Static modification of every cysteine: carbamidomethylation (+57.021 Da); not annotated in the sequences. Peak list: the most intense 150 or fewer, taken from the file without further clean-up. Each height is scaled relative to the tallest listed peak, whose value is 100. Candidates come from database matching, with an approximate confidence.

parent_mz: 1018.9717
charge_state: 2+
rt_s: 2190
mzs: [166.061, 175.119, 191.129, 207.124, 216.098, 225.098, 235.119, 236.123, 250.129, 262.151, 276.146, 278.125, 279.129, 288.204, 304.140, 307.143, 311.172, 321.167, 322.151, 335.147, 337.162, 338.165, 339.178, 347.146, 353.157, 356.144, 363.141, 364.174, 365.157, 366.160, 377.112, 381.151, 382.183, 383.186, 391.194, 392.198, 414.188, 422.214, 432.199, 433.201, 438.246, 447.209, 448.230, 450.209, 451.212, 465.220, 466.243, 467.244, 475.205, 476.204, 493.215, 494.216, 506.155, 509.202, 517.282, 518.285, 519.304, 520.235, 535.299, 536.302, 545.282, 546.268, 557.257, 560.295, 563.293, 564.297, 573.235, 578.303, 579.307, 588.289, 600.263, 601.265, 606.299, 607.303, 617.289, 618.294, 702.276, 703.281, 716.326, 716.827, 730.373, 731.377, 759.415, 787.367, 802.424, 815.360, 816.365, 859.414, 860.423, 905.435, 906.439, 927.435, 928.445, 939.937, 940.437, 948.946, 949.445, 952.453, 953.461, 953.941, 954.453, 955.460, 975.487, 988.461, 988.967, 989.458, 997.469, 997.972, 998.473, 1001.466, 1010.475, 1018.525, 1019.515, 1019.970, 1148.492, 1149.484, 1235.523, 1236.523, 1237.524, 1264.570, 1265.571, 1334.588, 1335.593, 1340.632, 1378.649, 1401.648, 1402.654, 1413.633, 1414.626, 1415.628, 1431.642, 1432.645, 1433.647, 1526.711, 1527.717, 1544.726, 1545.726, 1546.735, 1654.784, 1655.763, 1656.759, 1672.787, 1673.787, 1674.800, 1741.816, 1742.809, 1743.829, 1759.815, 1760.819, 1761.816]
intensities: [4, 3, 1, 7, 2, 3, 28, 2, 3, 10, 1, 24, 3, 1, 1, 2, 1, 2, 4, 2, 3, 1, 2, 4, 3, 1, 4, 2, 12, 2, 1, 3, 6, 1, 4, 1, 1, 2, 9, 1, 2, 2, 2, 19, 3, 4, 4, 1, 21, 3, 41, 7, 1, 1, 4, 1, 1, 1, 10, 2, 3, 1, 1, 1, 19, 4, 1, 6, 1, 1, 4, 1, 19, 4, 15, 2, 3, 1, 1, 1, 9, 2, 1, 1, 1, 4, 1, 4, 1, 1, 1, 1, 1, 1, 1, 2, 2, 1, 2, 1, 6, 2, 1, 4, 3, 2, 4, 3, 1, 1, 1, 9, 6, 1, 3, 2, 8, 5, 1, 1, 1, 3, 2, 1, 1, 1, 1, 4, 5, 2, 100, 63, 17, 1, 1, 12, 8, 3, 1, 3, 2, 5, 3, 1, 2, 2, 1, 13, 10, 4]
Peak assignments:
1431.642	y12
1432.645	y12 M+1
493.215	b4
278.125	b2
475.205	b4-H2O
606.299	b5
1433.647	y12 M+2
617.289	y5
1759.815	y15
365.157	b3
1544.726	y13
262.151	y2
1760.819	y15 M+1
730.373	y6
1545.726	y13 M+1
1235.523	y10
494.216	b4 M+1
578.303	a5
1672.787	y14
1236.523	y10 M+1
1414.626	y12-NH3
859.414	y7
815.360	b14-NH3(2+)
391.194	y3
607.303	b5 M+1
600.263	y5-NH3
1413.633	y12-H2O
465.220	a4
466.243	int HSQI
347.146	b3-H2O
1761.816	y15 M+2
988.461	y8
1334.588	y11
175.119	y1
1673.787	y14 M+1
353.157	int HSQ
1546.735	y13 M+2
250.129	a2
337.162	a3
476.204	b4-H2O M+1
225.098	int HS
1655.763	y14-NH3
702.276	int PVSCEE
1148.492	y9
279.129	b2 M+1
618.294	y5 M+1
1335.593	y11 M+1
1742.809	y15-H2O M+1
1656.759	y14-NH3 M+1
216.098	int SQ
1741.816	y15-H2O
989.458	y8 M+1
1415.628	y12-NH3 M+1
949.445	y16(2+) M+1
335.147	int HSQ-H2O
731.377	y6 M+1
948.946	y16(2+)
366.160	b3 M+1
588.289	b5-H2O
579.307	a5 M+1
1674.800	y14 M+2
573.235	int PVSCE
860.423	y7 M+1
939.937	y16-H2O(2+)
716.326	y12(2+)
703.281	int PVSCEE M+1
716.827	y12(2+) M+1
1237.524	y10 M+2
802.424	b7
1527.717	y13-H2O M+1
1526.711	y13-H2O
338.165	a3 M+1
940.437	y16-H2O(2+) M+1
377.112	int SCE
467.244	int HSQI M+1
601.265	y5-NH3 M+1
506.155	int SCEE
356.144	int PEE
392.198	y3 M+1
1654.784	y14-H2O
520.235	y4
Interpretation: [Carbamyl]-PHSQIPVSCEELPEESR (0.99)
Chemical formula: C84H133N25O32S
Monoisotopic mass: 2035.9269 Da
Backbone bonds with an ion: 16 of 16
Species: Homo sapiens
Measured neutral mass: 2035.929 Da

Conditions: The sample was prepared from Homo sapiens. Experimental condition: clinical group: histologically normal; time: adult; material: monocytes; extract: basic reversed-phase peptide fractionation; method: basic reversed-phase fractionation, LTQ Orbitrap Elite; fraction: 26. The protein sample was treated with trypsin for digestion. MS2 fragmentation method: HCD.